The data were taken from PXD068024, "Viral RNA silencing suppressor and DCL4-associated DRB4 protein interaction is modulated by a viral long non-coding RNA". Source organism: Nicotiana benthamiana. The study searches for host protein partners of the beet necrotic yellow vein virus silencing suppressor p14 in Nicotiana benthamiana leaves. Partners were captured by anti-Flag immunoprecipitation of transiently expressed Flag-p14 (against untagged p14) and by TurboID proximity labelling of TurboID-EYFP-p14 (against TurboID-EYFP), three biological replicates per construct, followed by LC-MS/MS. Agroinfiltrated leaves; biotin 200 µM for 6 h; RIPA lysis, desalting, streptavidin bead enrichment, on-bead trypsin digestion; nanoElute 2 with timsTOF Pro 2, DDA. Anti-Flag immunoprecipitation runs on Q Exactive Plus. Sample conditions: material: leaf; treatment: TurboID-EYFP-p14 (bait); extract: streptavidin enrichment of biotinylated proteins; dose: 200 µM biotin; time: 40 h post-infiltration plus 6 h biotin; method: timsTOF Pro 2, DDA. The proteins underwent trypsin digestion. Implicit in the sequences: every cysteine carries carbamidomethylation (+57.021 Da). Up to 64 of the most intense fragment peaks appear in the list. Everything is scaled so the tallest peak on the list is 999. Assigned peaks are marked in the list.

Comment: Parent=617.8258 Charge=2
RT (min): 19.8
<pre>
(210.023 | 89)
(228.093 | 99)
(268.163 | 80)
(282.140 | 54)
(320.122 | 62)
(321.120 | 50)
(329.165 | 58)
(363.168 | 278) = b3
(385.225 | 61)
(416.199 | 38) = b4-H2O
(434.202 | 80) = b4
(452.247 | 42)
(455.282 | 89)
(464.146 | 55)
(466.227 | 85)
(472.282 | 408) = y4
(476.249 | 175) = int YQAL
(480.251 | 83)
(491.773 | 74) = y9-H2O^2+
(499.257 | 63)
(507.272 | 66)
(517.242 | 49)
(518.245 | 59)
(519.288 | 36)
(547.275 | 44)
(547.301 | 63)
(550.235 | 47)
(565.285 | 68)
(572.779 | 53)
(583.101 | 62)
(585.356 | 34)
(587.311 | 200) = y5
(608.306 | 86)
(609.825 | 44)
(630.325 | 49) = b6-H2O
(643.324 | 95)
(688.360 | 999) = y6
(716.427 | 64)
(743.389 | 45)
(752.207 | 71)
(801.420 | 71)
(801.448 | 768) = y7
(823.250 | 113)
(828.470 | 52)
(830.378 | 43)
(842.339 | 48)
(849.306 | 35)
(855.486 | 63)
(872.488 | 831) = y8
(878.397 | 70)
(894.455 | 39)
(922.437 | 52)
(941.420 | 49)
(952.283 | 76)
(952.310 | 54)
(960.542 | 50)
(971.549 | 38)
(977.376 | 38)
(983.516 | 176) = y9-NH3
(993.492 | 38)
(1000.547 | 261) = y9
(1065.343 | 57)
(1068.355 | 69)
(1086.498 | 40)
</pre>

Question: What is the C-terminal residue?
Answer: R (arginine).

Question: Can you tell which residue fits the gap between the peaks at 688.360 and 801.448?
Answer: The gap equals 113.088 and corresponds to leucine or isoleucine (L/I), which has a residue mass of 113.084.

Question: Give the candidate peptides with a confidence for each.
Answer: AYQALTDPISR (confidence 0.99)

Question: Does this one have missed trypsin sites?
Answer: Zero missed sites.

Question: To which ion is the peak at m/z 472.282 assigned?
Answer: The ion y4 accounts for m/z 472.282: the last 4 residues (PISR), charge 1+.

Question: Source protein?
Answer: DnaJ protein ERDJ2A-like (LOC104215545, A0A1U7V679, Nicotiana sylvestris), residues 147 to 157; number of other genes with the same peptide: 4.